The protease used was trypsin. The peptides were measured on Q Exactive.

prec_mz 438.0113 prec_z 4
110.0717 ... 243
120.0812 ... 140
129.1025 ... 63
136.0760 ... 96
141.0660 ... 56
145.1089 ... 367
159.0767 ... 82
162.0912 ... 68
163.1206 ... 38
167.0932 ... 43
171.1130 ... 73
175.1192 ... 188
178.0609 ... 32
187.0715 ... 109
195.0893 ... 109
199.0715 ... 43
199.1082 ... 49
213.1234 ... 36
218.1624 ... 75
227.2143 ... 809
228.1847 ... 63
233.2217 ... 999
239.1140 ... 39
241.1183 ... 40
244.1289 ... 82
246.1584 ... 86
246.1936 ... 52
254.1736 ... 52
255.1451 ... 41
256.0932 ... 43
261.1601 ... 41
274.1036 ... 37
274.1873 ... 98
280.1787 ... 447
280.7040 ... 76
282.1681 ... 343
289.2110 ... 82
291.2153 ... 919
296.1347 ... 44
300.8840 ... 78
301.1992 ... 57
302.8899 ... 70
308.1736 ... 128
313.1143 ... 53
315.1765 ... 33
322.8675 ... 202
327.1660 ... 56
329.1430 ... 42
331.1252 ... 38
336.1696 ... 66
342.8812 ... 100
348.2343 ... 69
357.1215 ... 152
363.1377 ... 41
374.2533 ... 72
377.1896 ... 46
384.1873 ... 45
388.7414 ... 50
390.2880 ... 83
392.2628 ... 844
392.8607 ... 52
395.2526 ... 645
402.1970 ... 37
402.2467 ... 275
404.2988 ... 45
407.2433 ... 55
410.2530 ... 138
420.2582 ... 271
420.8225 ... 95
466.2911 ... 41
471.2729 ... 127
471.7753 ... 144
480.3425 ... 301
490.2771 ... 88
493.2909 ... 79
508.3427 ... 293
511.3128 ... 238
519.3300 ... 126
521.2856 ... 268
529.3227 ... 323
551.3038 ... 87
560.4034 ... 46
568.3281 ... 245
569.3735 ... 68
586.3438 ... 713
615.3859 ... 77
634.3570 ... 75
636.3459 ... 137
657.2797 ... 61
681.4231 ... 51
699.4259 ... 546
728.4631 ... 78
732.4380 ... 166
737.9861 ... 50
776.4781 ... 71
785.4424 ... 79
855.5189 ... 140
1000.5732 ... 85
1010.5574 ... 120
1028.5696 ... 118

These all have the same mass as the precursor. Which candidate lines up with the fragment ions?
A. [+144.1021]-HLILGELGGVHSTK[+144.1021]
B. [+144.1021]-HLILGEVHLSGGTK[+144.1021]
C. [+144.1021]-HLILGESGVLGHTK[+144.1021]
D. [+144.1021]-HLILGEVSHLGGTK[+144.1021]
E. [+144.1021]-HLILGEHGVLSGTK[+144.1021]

[+144.1021]-HLILGESGVLGHTK[+144.1021], option C. Tally of matched b and y ions: 6 for A, 6 for B, 9 for C, 6 for D and 6 for E.

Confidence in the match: 99%
Ion assignments: y1 291.2153, y2 392.2628, y3 529.3227, y4 586.3438, y5 699.4259, y7 855.5189, y8^2 471.7753, b1 282.1681, b2 395.2526, y1-17 274.1873, y2-18 374.2533, y3-18 511.3128, y4-18 568.3281, y5-18 681.4231, a1 254.1736, a3 480.3425, int(GE-28) 159.0767, int(GH-28) 167.0932, int(LG) 171.1130, int(GE) 187.0715, int(GH) 195.0893, int(HT) 239.1140, int(SGV) 244.1289, int(GES-18) 256.0932, int(GES) 274.1036, int(GHT) 296.1347, int(LGH) 308.1736, int(GESG) 331.1252, int(VLGH) 407.2433, H immonium 110.0717, whole tag 145.1089